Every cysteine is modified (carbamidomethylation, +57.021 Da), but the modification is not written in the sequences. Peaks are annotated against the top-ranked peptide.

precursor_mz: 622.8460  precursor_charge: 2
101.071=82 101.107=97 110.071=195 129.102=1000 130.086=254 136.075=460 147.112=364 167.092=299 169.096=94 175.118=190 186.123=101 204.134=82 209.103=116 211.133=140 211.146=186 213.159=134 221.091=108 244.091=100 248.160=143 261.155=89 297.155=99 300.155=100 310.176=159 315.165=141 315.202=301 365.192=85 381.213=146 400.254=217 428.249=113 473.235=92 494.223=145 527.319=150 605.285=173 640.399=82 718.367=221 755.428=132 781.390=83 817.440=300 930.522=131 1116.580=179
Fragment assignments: 101.071 = Q immonium, 101.107 = a1, 129.102 = y1-H2O, 130.086 = y1-NH3, 147.112 = y1, 169.096 = b2-NH3, 186.123 = b2, 248.160 = y2, 297.155 = b3-H2O, 300.155 = int(GEI), 315.165 = b3, 400.254 = a4, 428.249 = b4, 473.235 = y4-NH3, 527.319 = b5, 605.285 = y5, 640.399 = b6, 718.367 = y6, 755.428 = b7, 817.440 = y7, 930.522 = y8, 1116.580 = y10
Candidate: KGEIVIDQNTK
Est. probability: 0.99
Modified residues: none
Protein match: Switch-associated protein 70-like (LOC116303334, A0A6P8IQN5)
Residues whose order the peaks leave open: Q8-N9

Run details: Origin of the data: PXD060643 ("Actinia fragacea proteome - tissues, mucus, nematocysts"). This one is from Actinia fragacea. Sample conditions: material: nematocysts; extract: SDT buffer protein extract, trypsin digest. Proteolysis was carried out with trypsin. The mass spectrometer was Q Exactive HF.